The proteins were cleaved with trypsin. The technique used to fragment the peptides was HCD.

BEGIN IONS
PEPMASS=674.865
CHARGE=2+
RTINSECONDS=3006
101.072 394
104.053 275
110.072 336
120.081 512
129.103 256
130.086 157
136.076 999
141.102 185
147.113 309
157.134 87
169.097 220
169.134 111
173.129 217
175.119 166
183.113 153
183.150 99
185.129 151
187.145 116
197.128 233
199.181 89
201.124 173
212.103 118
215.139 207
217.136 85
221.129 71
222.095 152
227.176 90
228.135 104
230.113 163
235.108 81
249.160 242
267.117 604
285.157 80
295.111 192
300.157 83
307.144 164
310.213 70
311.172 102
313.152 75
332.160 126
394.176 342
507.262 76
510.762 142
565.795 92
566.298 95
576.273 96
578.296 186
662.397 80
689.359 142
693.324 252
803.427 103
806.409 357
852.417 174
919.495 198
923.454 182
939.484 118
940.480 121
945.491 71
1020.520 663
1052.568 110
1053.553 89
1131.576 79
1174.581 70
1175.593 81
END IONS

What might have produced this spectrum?
1. VTQTLLDAISC[Carbamidomethyl]K (prob. 0.99)

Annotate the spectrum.
147.11 is y1 +K, 307.14 is y2 +C[Carbamidomethyl], 394.18 is y3 +S, 507.26 is y4 +I, 578.30 is y5 +A, 693.32 is y6 +D, 806.41 is y7 +L, 919.50 is y8 +L, 201.12 is b2 +VT, 129.10 is y1-H2O, 130.09 is y1-NH3, 1131.58 is y10-NH3, 565.80 is y10-H2O++, 183.11 is b2-H2O, 311.17 is b3-H2O, 173.13 is a2, 300.16 is int LDA, 101.07 is imm. Q, 566.30 is y10-H2O++ isotope

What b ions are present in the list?
b2.

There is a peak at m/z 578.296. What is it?
Identity of m/z 578.296: y5 - the last 5 residues (AISCK), charge 1+.

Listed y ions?
y1, y2, y3, y4, y5, y6, y7 and y8.

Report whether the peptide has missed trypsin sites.
Missed sites: 0.